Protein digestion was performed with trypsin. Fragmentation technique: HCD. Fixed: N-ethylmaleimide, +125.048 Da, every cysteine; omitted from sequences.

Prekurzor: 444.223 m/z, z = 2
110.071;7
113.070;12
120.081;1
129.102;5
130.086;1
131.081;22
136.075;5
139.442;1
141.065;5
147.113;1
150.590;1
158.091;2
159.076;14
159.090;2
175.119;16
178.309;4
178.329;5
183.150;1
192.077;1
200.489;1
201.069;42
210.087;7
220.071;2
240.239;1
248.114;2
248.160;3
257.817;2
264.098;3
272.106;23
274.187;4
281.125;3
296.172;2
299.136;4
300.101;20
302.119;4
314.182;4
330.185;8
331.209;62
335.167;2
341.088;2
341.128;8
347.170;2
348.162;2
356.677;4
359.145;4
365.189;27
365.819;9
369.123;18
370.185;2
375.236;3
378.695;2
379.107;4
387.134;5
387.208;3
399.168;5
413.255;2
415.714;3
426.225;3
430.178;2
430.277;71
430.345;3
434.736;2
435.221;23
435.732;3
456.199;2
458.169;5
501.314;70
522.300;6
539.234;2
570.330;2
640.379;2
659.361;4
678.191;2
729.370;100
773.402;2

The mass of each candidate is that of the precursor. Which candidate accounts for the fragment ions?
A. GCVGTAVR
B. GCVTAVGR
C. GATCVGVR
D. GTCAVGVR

D, namely GTCAVGVR. Matches (b and y ions) = 3 for A, 3 for B, 6 for C and 11 for D.

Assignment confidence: 99%
Interpreted peaks: 131.081 a(2), 141.065 b(2)-18, 158.091 y(1)-17, 159.076 b(2), 175.119 y(1), 272.106 CA-28 internal, 274.187 y(2), 300.101 CA internal, 314.182 y(3)-17, 331.209 y(3), 356.677 y(6)-17^2+, 365.189 y(6)^2+, 369.123 b(3)-18, 387.134 b(3), 399.168 CAV internal, 413.255 y(4)-17, 415.714 y(7)^2+, 430.178 a(4), 430.277 y(4), 435.221 prec-18^2+, 458.169 b(4), 501.314 y(5), 539.234 b(5)-18, 729.370 y(6)